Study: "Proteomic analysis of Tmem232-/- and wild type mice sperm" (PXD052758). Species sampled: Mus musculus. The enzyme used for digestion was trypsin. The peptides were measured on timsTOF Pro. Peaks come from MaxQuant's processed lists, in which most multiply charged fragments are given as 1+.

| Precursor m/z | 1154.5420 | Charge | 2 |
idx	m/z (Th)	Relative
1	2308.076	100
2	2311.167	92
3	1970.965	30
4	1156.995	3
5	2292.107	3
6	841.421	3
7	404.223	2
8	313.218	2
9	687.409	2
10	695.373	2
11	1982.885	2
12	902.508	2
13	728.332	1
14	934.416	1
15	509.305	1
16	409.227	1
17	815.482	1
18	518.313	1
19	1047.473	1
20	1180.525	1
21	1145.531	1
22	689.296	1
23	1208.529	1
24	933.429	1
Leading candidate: TIIDMSSAN(+0.98)GVDYVIMGMPHR [likely, 75%]; else something else [unlikely, 25%]
Fragment assignments: 409.227 (y3), 728.332 (y6), 841.421 (y7), 933.429 (y17(2+)), 1047.473 (y19(2+)), 934.416 (b9), 1145.531 (parent-H2O(2+)), 2308.076 (parent)